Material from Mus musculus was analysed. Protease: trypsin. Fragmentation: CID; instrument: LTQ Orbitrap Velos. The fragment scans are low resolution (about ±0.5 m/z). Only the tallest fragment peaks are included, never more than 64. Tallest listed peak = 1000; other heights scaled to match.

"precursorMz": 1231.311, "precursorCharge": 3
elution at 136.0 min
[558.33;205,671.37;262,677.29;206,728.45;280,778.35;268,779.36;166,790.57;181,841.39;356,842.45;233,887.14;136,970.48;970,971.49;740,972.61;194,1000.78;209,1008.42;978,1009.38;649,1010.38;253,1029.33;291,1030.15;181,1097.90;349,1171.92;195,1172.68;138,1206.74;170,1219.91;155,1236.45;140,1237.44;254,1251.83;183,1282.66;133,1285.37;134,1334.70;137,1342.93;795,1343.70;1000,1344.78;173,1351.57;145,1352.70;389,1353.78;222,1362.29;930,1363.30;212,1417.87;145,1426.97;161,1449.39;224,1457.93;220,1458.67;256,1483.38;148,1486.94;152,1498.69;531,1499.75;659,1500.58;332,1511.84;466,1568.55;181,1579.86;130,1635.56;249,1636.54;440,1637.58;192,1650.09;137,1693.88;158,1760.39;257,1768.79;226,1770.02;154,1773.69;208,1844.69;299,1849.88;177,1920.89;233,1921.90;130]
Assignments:
677.29,y6
778.35,y7 +T
1008.42,y9 +TE
1236.45,y11 +LD
1351.57,y12 +D
1498.69,y13 +F
1635.56,y14 +H
887.14,y15++ +H
1000.78,y18++ +GVA
558.33,b3 +(+229.16)-EQA
671.37,b4 +L
728.45,b5 +G
841.39,b6 +L
970.48,b7 +E
1579.86,b13
790.57,b13++
1029.33,b18++
1097.90,b19++ +H
1285.37,b22++ +FDL
1342.93,b23++ +D
1457.93,b25++ +TE
1352.70,y25-H2O++
1499.75,b26-H2O++ or b26-NH3++
779.36,y7 isotope
842.45,b6 isotope
971.49,b7 isotope
1009.38,y9 isotope
First choice: (+229.16)-EQALGLEPTLGQLLGVAHHFDLDTETPANGYR (0.99)
Modifications: a TMT 6/10/11-plex tag on the N-terminus
Formula: C161[13C]4H256N43[15N]O52
Calculated monoisotopic mass: 3690.8845 Da
Matched intensity: 52%
Cleavages seen: 16 of 31
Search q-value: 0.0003
Protein's organism: Mus musculus
Residues whose order the peaks leave open: E1-A3, P8-L13, G15-A17, T24-E25, P27-R32